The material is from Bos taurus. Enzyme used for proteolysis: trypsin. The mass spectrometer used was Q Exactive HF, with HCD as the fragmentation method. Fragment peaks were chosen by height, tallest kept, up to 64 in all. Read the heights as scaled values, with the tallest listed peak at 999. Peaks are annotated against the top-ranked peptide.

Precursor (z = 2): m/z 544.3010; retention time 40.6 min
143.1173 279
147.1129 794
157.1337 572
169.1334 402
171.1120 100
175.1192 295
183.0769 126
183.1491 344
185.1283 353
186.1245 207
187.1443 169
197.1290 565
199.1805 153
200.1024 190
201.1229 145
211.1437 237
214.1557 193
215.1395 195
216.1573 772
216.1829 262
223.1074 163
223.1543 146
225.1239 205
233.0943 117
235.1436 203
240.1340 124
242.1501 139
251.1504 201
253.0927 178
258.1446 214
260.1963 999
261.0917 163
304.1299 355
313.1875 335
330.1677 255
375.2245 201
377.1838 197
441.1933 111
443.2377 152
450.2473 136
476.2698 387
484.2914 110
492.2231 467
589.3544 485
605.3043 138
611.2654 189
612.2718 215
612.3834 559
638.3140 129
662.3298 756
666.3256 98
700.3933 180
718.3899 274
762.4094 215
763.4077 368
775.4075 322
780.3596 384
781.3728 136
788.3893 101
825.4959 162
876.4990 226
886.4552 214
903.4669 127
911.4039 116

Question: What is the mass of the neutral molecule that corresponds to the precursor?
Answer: 1086.587 Da [(m/z − 1.00728) × 2].

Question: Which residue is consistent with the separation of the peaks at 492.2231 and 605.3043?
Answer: The gap equals 113.0812 and corresponds to leucine or isoleucine (L/I), which has a residue mass of 113.0841.

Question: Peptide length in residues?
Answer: Number of residues: 10.

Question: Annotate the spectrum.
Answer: 147.1129 -> y1 | 492.2231 -> y4 | 605.3043 -> y5 | 662.3298 -> y6 | 775.4075 -> y7 | 903.4669 -> y8 | 185.1283 -> b2 | 313.1875 -> b3 | 258.1446 -> y2-17 | 886.4552 -> y8-17 | 157.1337 -> a2

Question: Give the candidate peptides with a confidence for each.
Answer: ALQLGLGC[+57.0215]QK - confident, 99%
Probably co-isolated: AQLHDTNMELTDLK/3 at m/z 543.60, with 200.1024 -> b2 | 260.1963 -> y2 | 375.2245 -> y3 | 450.2473 -> b4 | 476.2698 -> y4 | 589.3544 -> y5 | 780.3596 -> b7 | 911.4039 -> b8